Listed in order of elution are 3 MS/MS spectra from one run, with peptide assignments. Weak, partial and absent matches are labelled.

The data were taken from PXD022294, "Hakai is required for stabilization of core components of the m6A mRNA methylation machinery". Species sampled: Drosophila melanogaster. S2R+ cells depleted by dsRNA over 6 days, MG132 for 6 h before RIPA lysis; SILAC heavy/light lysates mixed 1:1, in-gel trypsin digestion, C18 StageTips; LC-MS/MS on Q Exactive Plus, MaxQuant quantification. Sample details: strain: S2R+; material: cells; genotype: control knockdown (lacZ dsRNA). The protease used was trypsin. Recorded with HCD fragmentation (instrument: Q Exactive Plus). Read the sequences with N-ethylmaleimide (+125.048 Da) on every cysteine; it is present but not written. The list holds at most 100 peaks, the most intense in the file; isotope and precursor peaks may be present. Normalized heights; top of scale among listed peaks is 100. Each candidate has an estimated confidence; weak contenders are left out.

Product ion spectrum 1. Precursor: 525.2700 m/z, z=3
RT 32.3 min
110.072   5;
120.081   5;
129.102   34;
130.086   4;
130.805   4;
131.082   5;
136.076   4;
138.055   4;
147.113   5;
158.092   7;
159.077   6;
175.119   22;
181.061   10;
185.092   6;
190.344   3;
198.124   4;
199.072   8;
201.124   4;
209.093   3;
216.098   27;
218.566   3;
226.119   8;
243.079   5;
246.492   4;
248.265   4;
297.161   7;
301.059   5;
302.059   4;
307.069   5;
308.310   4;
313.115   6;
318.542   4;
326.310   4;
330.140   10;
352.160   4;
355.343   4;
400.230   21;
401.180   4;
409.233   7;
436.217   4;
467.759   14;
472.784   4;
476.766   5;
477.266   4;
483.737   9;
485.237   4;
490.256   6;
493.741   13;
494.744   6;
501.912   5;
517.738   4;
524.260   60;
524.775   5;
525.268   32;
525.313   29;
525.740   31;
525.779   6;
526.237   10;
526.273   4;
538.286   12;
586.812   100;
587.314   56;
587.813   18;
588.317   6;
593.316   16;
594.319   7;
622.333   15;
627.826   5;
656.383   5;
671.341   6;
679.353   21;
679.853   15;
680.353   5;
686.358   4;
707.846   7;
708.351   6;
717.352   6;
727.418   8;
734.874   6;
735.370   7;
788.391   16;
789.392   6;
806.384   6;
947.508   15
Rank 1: SQNAPQGYAQKPQR picked at isotope +1, secure, 99%
Explained intensity: 45%
Protein match: Protein tudor (tud, P25823)
Measured neutral mass: 1572.788 Da (M+1 peak)
Assignments: 586.81 y10^2, 587.31 y10^2 M+1, 216.10 b2, 175.12 y1, 679.35 y12^2, 400.23 y3, 587.81 y10^2 M+2, 679.85 y12^2 M+1, 947.51 y8, 622.33 y11^2, 538.29 y9^2, 330.14 b3, 226.12 int. PQ, 199.07 b2-17, 727.42 y6, 735.37 y13-17^2 M+1, 158.09 y1-17, 734.87 y13-17^2, 588.32 y10^2 M+3, 313.12 b3-17, 656.38 y5, 680.35 y12^2 M+2, 198.12 int. PQ-28, 136.08 imm Y, 401.18 b4

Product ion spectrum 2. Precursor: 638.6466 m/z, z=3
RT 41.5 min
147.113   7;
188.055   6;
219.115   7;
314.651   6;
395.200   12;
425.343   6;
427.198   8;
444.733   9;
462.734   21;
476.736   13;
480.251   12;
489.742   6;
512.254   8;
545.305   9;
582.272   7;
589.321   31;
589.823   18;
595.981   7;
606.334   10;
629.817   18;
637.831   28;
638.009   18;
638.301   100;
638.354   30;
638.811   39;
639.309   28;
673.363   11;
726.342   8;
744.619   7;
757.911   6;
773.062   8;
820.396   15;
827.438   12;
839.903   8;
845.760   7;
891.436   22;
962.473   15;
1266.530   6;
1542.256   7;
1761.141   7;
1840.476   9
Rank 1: KKGMSASM(diox)VAAM(ox)QEQLR, outside chance, 20% or KKGM(diox)SASMVAAM(ox)QEQLR, outside chance, 15%
Measured neutral mass: 1912.918 Da
Assignments (best match): 891.44 y7, 962.47 y8, 820.40 y6, 476.74 b9^2, 827.44 y7-64, 673.36 y5, 545.31 y4, 512.25 b10^2, 427.20 b8^2, 726.34 y13-18^2

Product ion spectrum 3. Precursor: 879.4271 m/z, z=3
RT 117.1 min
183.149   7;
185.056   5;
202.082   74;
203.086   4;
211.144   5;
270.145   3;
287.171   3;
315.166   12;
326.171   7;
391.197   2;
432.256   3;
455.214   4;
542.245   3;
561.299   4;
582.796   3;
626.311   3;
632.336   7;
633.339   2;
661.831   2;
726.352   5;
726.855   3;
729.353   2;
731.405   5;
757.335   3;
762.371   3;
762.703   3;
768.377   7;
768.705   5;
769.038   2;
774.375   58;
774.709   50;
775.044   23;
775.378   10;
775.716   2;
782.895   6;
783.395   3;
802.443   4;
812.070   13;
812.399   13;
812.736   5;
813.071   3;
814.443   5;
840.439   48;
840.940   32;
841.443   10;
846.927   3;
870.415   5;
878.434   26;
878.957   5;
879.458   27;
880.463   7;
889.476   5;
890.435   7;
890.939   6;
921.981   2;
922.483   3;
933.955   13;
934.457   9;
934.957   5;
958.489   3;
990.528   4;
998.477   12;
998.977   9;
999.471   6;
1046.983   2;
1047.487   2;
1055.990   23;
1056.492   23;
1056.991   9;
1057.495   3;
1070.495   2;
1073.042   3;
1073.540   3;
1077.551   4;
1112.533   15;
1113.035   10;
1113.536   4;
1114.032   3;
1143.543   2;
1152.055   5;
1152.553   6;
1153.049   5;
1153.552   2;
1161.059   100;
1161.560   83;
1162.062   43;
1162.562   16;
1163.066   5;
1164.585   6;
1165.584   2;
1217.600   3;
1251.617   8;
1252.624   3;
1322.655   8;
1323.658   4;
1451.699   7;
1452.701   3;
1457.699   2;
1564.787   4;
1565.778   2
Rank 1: SNLPLDESSQLEASSSTSAVAEKER picked at isotope +1, secure, 99%
Explained intensity: 71%
Protein match: Kismet, isoform C (kis, B7Z002)
Measured neutral mass: 2635.259 Da (M+1 peak)
Assignments: 1161.06 y22^2, 1161.56 y22^2 M+1, 202.08 b2, 774.38 y15-17^2, 1162.06 y22^2 M+2, 1055.99 y20^2, 1056.49 y20^2 M+1, 1162.56 y22^2 M+3, 1112.53 y21^2, 812.40 y23^3 M+1, 933.96 y18^2, 812.07 y23^3, 998.48 y19^2, 315.17 b3, 1113.04 y21^2 M+1, 998.98 y19^2 M+1, 1056.99 y20^2 M+2, 934.46 y18^2 M+1, 1322.66 y13, 1251.62 y12, 1451.70 y14, 183.15 int. LP-28, 890.44 y17^2, 632.34 y5, 326.17 int. PLD, 999.47 y19^2 M+2, 1164.59 y11, 782.90 y15^2, 1152.55 y22-18^2 M+1, 890.94 y17^2 M+1, 812.74 y23^3 M+2, 889.48 y8, 934.96 y18^2 M+2, 211.14 int. LP, 1152.06 y22-18^2, 726.35 y14^2, 185.06 b2-17, 731.41 y6, 1153.05 y22-18^2 M+2, 455.21 int. PLDE, 990.53 y9, 1323.66 y13 M+1, 1564.79 y15, 1077.55 y10, 802.44 y7, 203.09 b2 M+1, 1113.54 y21^2 M+2, 561.30 y4, 1217.60 y23^2, 432.26 y3, 287.17 a3, 813.07 y23^3 M+3, 1252.62 y12 M+1, 1452.70 y14 M+1, 542.25 int. PLDES, 783.40 y15^2 M+1, 846.93 y16^2, 1057.50 y20^2 M+3, 582.80 y11^2, 1114.03 y21^2 M+3, 726.86 y14^2 M+1, 626.31 y12^2, 1165.58 y11 M+1, 1047.49 y20-18^2 M+1, 633.34 y5 M+1, 1046.98 y20-18^2, 1153.55 y22-18^2 M+3, 1565.78 y15 M+1, 661.83 y13^2